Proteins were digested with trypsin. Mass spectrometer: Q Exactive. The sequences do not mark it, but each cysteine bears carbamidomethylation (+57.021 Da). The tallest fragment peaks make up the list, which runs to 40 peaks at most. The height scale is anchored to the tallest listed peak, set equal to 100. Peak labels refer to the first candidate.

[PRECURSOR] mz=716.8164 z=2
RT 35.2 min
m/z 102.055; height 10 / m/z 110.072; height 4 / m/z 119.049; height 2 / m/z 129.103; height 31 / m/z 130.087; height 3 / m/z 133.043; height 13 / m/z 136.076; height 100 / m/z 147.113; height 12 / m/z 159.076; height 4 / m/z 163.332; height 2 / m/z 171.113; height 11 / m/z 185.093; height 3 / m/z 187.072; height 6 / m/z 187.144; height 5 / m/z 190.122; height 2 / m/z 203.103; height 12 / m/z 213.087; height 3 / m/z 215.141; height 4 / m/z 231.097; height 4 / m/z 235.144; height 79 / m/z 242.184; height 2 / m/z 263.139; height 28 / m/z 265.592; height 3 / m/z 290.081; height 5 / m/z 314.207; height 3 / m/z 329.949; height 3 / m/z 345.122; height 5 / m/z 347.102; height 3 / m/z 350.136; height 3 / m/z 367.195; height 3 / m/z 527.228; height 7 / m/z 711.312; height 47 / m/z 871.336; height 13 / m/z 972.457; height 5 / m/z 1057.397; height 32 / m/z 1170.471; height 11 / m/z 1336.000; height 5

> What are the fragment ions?
y1 +K 147.113 | y3 +GY 367.195 | y4 +C 527.228 | y6 +PS 711.312 | y7 +C 871.336 | y9 +GE 1057.397 | y10 +L 1170.471 | b2 +YV 263.139 | y1-H2O 129.103 | y1-NH3 130.087 | a2 235.144 | internal GE-CO 159.076 | internal LG 171.113 | internal PS 185.093 | internal GE 187.072 | internal EC 290.081 | internal CPS 345.122 | internal GEC 347.102 | Imm-E 102.055 | Imm-C(cam) 133.043 | Imm-Y 136.076

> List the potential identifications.
YVLGECPSCGYK
Match probability: 99%

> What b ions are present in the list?
b2.

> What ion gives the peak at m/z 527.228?
The peak at m/z 527.228 is y4: the last 4 residues (CGYK), charge 1+.

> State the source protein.
Methionine--tRNA ligase (metG, S5ZL14, Treponema pedis), residues 139 to 150.